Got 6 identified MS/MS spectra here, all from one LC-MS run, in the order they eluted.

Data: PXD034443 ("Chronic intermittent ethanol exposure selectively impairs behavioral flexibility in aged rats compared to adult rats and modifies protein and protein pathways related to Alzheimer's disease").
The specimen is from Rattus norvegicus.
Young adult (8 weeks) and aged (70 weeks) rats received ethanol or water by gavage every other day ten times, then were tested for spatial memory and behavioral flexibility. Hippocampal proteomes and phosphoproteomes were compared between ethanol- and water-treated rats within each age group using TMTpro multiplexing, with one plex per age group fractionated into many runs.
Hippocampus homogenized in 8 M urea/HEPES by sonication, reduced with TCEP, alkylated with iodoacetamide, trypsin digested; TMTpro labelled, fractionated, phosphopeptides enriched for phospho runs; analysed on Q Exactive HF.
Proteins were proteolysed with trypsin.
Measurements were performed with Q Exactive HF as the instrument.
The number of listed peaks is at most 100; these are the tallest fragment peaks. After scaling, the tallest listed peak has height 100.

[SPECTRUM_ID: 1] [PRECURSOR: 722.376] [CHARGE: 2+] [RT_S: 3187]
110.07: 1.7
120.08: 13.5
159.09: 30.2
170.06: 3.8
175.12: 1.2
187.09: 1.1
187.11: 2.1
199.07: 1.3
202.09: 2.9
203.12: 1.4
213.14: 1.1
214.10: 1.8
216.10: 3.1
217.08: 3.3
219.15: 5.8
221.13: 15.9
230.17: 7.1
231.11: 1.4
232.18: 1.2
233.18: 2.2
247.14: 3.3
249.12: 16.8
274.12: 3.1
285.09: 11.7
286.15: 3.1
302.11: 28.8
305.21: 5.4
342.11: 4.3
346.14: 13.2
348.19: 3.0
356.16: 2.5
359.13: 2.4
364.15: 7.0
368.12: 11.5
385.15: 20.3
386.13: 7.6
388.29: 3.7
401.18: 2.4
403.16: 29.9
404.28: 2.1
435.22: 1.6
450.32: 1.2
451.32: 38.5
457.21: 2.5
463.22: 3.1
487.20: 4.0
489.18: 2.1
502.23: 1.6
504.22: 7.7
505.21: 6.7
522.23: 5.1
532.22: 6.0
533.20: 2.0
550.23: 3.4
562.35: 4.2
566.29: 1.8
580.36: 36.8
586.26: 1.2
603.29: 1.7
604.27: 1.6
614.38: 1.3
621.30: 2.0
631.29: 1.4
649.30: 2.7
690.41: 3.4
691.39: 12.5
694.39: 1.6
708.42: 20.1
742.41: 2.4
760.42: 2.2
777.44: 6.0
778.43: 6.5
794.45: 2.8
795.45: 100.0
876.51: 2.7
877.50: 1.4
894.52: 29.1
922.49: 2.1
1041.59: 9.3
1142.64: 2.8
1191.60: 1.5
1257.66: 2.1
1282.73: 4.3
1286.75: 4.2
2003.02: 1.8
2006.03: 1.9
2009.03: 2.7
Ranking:
1. WDTFVSQEK[TMTpro], confident, 99%
Mods: a TMTpro tag on K9; Share of listed intensity explained: 78%; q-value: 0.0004; Precursor neutral mass: 1442.737 Da; Residues the ladder does not order: none
Peak annotations:
  120.08 Imm-F
  159.09 Imm-W
  187.11 int. VS
  199.07 int. DT-H2O
  216.10 int. SQ
  217.08 int. DT
  219.15 int. FV-CO
  221.13 int. TF-CO
  231.11 int. TF-H2O
  247.14 int. FV
  249.12 int. TF
  274.12 a(2)
  302.11 b(2)
  305.21 intact tag
  346.14 int. DTF-H2O
  348.19 int. TFV
  364.15 int. DTF
  385.15 b(3)-H2O
  403.16 b(3)
  435.22 int. TFVS
  451.32 y(1)
  463.22 int. DTFV
  522.23 a(4)
  532.22 b(4)-H2O
  550.23 b(4)
  562.35 y(2)-H2O
  580.36 y(2)
  621.30 a(5)
  631.29 b(5)-H2O
  649.30 b(5)
  690.41 y(3)-H2O
  691.39 y(3)-NH3
  708.42 y(3)
  777.44 y(4)-H2O
  778.43 y(4)-NH3
  795.45 y(4)
  876.51 y(5)-H2O
  877.50 y(5)-NH3
  894.52 y(5)
  1041.59 y(6)
  1142.64 y(7)
  1257.66 y(8)

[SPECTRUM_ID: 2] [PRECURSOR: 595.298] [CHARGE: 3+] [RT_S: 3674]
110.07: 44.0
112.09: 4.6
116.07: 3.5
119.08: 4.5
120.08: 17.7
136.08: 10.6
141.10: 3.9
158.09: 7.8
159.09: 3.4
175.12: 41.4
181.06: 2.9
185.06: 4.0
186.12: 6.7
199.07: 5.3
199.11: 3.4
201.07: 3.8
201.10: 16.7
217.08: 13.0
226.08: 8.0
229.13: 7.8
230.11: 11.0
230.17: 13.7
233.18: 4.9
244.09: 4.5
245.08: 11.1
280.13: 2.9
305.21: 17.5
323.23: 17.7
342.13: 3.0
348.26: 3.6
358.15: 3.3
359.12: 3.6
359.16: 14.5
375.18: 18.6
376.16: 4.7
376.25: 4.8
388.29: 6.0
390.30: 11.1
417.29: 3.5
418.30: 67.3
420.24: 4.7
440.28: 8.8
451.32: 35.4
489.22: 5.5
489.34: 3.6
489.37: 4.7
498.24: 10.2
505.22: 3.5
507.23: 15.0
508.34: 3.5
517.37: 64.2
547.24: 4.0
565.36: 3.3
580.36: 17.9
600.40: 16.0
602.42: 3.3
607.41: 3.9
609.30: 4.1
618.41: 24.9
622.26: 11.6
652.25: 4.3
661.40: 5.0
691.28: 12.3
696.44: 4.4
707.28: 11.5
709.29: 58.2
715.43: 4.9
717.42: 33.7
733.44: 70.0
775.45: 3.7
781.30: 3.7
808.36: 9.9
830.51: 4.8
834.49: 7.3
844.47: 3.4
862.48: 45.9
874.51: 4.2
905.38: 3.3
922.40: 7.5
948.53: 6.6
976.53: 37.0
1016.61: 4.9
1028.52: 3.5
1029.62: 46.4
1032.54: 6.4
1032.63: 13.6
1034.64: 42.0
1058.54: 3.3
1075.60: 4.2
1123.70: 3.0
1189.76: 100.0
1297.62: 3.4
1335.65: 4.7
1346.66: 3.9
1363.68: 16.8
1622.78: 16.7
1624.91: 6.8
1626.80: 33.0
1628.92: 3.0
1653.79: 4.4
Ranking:
1. [TMTpro]-LVTDENVSDNW[Dioxidation]R, fairly confident, 90%
Mods: a TMTpro tag on the N-terminus and dioxidation on W11; Share of listed intensity explained: 44%; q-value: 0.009; Precursor neutral mass: 1782.872 Da; Residues the ladder does not order: N10-W11
Peak annotations:
  112.09 Imm-R-NH3
  158.09 y(1)-NH3
  159.09 Imm-W
  175.12 y(1)
  305.21 intact tag
  359.12 int. DEN
  375.18 y(2)-H2O
  376.16 y(2)-NH3
  390.30 a(1)
  418.30 b(1)
  489.22 y(3)-H2O
  489.37 a(2)
  507.23 y(3)
  517.37 b(2)
  600.40 b(3)-H2O
  618.41 b(3)
  622.26 y(4)
  691.28 y(5)-H2O
  709.29 y(5)
  715.43 b(4)-H2O
  733.44 b(4)
  808.36 y(6)
  834.49 a(5)
  844.47 b(5)-H2O
  862.48 b(5)
  905.38 y(7)-NH3
  922.40 y(7)
  948.53 a(6)
  976.53 b(6)
  1075.60 b(7)

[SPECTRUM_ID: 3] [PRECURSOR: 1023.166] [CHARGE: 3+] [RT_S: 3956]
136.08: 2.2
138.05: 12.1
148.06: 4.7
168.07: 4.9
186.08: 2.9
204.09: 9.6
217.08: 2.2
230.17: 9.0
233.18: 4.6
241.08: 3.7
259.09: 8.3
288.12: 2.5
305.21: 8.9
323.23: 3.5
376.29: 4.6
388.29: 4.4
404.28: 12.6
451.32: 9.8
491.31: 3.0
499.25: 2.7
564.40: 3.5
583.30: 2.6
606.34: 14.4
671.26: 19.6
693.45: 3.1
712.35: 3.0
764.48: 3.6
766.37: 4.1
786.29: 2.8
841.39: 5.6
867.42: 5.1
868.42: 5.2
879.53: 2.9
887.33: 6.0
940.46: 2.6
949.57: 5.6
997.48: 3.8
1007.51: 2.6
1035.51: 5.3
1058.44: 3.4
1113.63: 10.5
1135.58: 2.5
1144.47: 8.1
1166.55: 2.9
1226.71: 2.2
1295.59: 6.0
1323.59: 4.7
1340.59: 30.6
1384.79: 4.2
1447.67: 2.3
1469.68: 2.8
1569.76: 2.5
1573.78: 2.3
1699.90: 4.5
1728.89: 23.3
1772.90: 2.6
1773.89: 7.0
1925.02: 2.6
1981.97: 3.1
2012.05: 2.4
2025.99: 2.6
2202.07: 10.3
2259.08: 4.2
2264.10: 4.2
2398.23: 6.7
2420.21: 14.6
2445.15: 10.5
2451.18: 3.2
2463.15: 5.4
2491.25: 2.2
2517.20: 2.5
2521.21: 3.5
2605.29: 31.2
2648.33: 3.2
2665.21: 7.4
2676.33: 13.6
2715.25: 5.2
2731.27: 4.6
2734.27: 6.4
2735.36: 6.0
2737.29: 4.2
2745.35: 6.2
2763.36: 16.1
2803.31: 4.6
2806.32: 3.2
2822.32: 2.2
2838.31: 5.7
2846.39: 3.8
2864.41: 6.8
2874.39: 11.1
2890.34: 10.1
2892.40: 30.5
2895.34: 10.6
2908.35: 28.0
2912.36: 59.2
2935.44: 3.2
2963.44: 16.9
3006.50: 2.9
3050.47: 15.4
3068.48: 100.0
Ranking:
1. [TMTpro]-VSDC[Carbamidomethyl]TPAMEK[TMTpro]PVSAVTDANASEAS and a sodium ion in place of a proton (+21.982 Da), position not fixed by the fragments, fairly confident, 90%
Precursor neutral mass: 3066.476 Da
Peak annotations:
  305.21 intact tag
  376.29 a(1)
  404.28 b(1)
  491.31 b(2)
  606.34 b(3)
  671.26 y(7)
  766.37 b(4)
  786.29 y(8)
  867.42 b(5)
  868.42 b(5) M+1
  887.33 y(9)
  1035.51 b(7)
  1144.47 y(12)
  1166.55 b(8)
  1295.59 b(9)
  1340.59 y(14)
  1772.90 y(15)
  2874.39 b(22)-NH3

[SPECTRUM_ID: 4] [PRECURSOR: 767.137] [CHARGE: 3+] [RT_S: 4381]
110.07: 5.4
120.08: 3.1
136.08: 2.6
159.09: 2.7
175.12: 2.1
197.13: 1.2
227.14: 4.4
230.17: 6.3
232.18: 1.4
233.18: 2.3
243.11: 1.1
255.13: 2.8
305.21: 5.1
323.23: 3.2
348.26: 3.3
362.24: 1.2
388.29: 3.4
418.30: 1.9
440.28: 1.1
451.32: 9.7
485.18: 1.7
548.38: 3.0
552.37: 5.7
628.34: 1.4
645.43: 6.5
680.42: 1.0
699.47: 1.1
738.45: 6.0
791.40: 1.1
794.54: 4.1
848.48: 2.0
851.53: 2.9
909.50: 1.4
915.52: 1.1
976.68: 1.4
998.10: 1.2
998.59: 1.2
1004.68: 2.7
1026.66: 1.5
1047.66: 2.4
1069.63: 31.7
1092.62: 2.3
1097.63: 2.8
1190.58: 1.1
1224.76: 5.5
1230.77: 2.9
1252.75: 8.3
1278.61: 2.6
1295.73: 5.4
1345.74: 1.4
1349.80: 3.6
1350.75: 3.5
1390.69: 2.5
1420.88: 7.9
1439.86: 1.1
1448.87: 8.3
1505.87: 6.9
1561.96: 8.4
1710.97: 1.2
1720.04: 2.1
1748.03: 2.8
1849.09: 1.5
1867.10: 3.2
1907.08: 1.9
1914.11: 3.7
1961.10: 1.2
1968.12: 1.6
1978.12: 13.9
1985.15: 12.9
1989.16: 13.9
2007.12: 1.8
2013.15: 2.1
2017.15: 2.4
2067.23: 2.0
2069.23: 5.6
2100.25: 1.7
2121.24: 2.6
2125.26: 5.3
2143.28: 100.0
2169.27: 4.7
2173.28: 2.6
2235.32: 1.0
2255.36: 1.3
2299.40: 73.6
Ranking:
1. [TMTpro]-GK[TMTpro]PLPEPVLWTK[TMTpro] with a sodium ion in place of a proton (+21.982 Da); the site is not settled, fairly confident, 90%
Precursor neutral mass: 2298.389 Da
Peak annotations:
  159.09 Imm-W
  305.21 intact tag
  362.24 b(1)
  451.32 y(1)
  552.37 y(2)
  738.45 y(3)
  794.54 b(2)
  851.53 y(4)
  976.68 a(4)
  1004.68 b(4)
  1047.66 y(6)
  1224.76 a(6)
  1252.75 b(6)
  1295.73 y(8)
  1349.80 b(7)
  1420.88 a(8)
  1448.87 b(8)
  1505.87 y(10)
  1561.96 b(9)
  1720.04 a(10)
  1748.03 b(10)
  1849.09 b(11)
  2299.40 precursor

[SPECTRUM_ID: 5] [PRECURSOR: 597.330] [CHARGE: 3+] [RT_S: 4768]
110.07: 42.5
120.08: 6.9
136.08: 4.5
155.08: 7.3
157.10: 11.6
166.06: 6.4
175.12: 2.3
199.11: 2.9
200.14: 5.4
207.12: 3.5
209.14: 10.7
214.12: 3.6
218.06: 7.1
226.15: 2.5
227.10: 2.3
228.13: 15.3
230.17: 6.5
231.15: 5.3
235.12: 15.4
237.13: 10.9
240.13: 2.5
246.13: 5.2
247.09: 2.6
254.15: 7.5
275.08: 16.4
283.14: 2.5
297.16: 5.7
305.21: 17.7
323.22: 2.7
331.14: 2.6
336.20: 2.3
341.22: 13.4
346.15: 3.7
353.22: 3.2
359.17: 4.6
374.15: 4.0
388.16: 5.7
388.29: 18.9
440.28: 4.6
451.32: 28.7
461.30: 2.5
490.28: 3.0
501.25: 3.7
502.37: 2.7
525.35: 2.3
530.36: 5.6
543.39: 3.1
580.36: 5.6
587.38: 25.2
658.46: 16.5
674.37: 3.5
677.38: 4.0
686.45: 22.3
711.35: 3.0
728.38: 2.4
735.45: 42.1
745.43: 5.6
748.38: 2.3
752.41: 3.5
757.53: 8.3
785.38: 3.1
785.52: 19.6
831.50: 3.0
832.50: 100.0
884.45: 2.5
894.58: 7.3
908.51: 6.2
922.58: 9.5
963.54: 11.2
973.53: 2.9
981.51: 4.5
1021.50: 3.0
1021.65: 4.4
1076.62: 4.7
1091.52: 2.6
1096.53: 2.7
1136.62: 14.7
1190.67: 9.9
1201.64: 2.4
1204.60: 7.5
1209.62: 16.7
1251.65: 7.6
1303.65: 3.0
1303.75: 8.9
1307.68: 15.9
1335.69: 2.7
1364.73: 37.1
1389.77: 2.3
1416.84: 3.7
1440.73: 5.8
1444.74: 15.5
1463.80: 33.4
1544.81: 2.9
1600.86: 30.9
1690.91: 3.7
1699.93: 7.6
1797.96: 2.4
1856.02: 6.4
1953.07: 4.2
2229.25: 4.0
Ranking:
1. VGGC[Carbamidomethyl]LLNLMPHFK[TMTpro], confident, 99%
Mods: carbamidomethylation on C4 and a TMTpro tag on K13; Share of listed intensity explained: 37%; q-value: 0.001; Precursor neutral mass: 1788.968 Da; Residues the ladder does not order: H11-F12
Peak annotations:
  110.07 Imm-H
  120.08 Imm-F
  157.10 b(2)
  214.12 b(3)
  275.08 int. GGC[Carbamidomethyl]
  305.21 intact tag
  331.14 int. GC[Carbamidomethyl]L
  341.22 int. LLN
  346.15 a(4)
  374.15 b(4)
  388.16 int. GGC[Carbamidomethyl]L
  451.32 y(1)
  501.25 int. C[Carbamidomethyl]LLN
  735.45 y(3)
  832.50 y(4)
  963.54 y(5)
  1076.62 y(6)
  1190.67 y(7)
  1303.75 y(8)
  1416.84 y(9)
  1690.91 y(12)

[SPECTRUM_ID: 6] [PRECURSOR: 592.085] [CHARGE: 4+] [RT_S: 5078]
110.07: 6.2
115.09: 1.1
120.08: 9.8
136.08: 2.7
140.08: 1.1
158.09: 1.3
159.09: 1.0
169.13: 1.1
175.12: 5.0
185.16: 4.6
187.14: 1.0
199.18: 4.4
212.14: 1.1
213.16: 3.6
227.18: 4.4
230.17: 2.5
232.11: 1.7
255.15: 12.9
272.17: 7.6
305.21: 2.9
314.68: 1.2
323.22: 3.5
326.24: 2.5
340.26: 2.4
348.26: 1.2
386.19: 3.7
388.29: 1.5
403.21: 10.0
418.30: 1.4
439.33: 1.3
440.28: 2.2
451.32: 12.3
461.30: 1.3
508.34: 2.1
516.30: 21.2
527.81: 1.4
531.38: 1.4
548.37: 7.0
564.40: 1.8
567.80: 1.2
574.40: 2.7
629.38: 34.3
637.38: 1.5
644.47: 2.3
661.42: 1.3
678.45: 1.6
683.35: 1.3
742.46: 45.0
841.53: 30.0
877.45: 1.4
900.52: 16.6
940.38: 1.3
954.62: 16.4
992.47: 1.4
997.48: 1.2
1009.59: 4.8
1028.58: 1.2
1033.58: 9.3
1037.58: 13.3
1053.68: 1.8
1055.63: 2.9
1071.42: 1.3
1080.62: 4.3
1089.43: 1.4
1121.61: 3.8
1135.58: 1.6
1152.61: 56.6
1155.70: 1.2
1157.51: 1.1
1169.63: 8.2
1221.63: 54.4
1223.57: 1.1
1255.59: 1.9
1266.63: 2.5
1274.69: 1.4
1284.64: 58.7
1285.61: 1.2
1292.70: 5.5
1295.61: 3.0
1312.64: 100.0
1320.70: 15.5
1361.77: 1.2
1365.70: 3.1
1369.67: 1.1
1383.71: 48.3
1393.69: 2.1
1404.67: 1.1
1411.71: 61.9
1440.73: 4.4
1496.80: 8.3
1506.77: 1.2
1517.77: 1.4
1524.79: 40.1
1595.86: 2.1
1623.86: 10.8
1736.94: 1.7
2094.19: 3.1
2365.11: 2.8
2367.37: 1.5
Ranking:
1. [TMTpro]-LRPGGDHDC[Carbamidomethyl]VLVLLLMPR, confident, 99%
Mods: a TMTpro tag on the N-terminus and carbamidomethylation on C9; Share of listed intensity explained: 76%; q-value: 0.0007; Precursor neutral mass: 2364.311 Da; Residues the ladder does not order: P3-D6
Peak annotations:
  110.07 Imm-H
  158.09 y(1)-NH3
  175.12 y(1)
  185.16 int. VL-CO
  199.18 int. LL-CO
  213.16 int. VL
  227.18 int. LL
  255.15 y(2)-NH3
  272.17 y(2)
  305.21 intact tag
  326.24 int. LVL
  340.26 int. LLL
  386.19 y(3)-NH3
  403.21 y(3)
  418.30 b(1)
  439.33 int. LVLL
  516.30 y(4)
  567.80 b(8)-H2O^2+
  574.40 b(2)
  629.38 y(5)
  742.46 y(6)
  841.53 y(7)
  900.52 b(6)
  954.62 y(8)
  1009.59 a(7)
  1037.58 b(7)
  1053.68 y(9)
  1135.58 b(8)-NH3
  1152.61 b(8)
  1284.64 a(9)
  1295.61 b(9)-NH3
  1312.64 b(9)
  1383.71 a(10)
  1393.69 b(10)-H2O
  1411.71 b(10)
  1496.80 a(11)
  1506.77 b(11)-H2O
  1524.79 b(11)
  1595.86 a(12)
  1623.86 b(12)
  1736.94 b(13)